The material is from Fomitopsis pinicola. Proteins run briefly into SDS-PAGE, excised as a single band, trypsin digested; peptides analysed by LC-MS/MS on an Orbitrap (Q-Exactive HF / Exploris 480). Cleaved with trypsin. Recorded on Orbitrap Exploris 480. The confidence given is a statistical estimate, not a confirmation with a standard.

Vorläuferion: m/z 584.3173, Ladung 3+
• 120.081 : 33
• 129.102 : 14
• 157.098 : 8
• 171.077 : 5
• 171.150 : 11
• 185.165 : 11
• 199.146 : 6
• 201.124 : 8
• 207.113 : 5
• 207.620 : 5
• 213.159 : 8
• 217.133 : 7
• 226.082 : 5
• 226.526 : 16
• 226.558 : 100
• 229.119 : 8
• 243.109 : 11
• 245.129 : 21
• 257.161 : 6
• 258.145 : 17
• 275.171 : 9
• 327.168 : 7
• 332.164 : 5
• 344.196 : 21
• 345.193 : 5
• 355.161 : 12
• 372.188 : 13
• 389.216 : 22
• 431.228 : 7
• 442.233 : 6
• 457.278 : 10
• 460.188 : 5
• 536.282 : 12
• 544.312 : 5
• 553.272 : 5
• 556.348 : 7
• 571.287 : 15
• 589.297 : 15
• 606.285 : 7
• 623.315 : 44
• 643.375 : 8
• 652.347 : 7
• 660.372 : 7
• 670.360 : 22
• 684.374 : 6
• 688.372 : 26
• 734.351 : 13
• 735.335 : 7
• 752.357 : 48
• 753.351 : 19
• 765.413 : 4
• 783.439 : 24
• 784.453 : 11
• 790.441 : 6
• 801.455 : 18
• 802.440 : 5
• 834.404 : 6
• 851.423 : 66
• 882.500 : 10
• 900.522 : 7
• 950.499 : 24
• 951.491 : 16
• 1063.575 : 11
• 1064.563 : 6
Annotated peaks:
  120.081 immonium F
  129.102 a2+
  157.098 b2+
  171.150 int. VV-CO
  185.165 int. VL-CO
  199.146 int. VV
  201.124 int. VE-CO
  213.159 int. VL
  217.133 int. PF-CO
  229.119 int. VE
  243.109 int. NQ
  245.129 int. PF
  257.161 y2-H2O+
  258.145 b3+
  275.171 y2+
  327.168 b4-H2O+
  344.196 int. PFV
  372.188 y3-NH3+
  389.216 y3+
  431.228 int. SPFV
  442.233 b5+
  536.282 y4+
  556.348 int. PFVLV
  571.287 b6-H2O+
  589.297 b6+
  606.285 y5-NH3+
  623.315 y5+
  660.372 a7+
  670.360 b7-H2O+
  688.372 b7+
  734.351 y6-H2O+
  735.335 y6-NH3+
  752.357 y6+
  783.439 b8-H2O+
  801.455 b8+
  834.404 y7-NH3+
  851.423 y7+
  882.500 b9-H2O+
  900.522 b9+
  950.499 y8+
  1063.575 y9+
Peptide: VGTSPFVLVVESFNQK [very strong, 99%]
Mods: none
Molecular formula: C81H127N19O24
Calculated mass: 1749.9301 Da
Error: -0.0 ppm
Explained intensity: 70%
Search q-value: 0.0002
Order not fixed by the main ion series: V1-G2, S4-P5, Q15-K16